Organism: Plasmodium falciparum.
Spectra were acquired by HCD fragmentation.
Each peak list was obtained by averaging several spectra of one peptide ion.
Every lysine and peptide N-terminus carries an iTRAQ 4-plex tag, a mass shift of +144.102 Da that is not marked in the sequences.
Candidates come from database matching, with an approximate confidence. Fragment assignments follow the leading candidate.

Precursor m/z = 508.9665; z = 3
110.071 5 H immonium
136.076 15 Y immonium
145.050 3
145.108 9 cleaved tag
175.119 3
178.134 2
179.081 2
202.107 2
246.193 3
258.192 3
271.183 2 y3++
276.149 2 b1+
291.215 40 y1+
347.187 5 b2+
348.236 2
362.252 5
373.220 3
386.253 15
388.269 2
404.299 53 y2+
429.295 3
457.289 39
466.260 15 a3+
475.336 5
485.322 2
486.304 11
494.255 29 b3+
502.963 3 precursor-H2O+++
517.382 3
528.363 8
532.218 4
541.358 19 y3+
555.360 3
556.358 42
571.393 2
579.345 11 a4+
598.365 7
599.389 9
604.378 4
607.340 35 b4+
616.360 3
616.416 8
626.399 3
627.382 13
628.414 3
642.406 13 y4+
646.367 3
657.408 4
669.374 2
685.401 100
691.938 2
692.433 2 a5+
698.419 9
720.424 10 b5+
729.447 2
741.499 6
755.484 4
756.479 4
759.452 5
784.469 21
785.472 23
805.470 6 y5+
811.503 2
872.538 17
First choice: MAFLIYTHLK, probability 99%
Elemental formula: C68[13C]6H117N15[15N]2O15S
Monoisotopic mass: 1523.8778 Da
Share of listed intensity explained: 39%
Backbone bonds with an ion: 9 of 9
Order taken from the database: none